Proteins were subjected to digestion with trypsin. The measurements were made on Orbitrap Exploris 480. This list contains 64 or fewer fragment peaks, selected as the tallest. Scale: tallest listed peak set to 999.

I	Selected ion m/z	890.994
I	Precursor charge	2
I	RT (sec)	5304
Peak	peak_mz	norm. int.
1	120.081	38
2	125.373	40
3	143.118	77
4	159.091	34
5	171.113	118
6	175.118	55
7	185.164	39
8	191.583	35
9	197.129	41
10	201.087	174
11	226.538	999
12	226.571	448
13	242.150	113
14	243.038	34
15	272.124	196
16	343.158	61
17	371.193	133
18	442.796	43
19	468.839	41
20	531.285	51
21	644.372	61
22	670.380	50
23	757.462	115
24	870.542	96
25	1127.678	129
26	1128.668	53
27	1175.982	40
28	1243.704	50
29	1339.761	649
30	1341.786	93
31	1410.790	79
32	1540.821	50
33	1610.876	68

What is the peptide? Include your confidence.
  AVAEAPDGSLILLENLR	99%

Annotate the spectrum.
a2 143.118, b2 171.113, y1 175.118, int AE 201.087, b3 242.150, int AEA 272.124, b4 371.193, y4 531.285, y5 644.372, y12(2+) 670.380, y6 757.462, y7 870.542, y10 1127.678, y12 1339.761, y13 1410.790, y15 1610.876

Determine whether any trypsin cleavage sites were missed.
No, none.

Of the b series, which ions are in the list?
b2, b3 and b4.